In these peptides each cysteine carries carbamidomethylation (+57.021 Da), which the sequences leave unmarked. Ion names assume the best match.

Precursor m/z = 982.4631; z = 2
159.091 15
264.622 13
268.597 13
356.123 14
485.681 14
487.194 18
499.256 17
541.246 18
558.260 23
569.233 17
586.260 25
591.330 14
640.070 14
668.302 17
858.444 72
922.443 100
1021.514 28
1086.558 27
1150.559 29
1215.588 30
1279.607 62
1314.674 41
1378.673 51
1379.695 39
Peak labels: 591.330: y5 | 922.443: y8 +PSM[+15.9949] | 1021.514: y9 +V | 1150.559: y10 +E | 1279.607: y11 +E | 1378.673: y12 +V | 487.194: b4 | 586.260: b5 +V | 858.444: y8-CH4SO | 1086.558: y10-CH4SO | 1314.674: y12-CH4SO | 569.233: b5-NH3 | 668.302: b6-NH3 | 159.091: immonium W
Putative IDs:
  WGENVVEEVPSM[+15.9949]PGVYR [90%]
Modifications: oxidation on M12
Elemental formula: C87H130N22O28S
Intensity explained: 73%
Backbone bonds with an ion: 7 of 16
Source protein: Delta-aminolevulinic acid dehydratase (hemB, O67876)
Protein positions: 42-58
Species: Aquifex aeolicus
Order not shown by the fragments: W1-N4, P10-M12, P13-R17

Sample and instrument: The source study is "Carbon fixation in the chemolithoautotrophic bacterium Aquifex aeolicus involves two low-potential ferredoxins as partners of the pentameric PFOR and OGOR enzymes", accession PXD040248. The material is from Aquifex aeolicus. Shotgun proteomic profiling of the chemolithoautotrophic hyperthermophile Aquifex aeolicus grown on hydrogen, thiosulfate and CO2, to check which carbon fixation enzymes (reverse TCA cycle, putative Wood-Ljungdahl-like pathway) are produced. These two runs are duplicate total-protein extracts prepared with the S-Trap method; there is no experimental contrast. The digestion used trypsin. Acquisition: HCD on Q Exactive.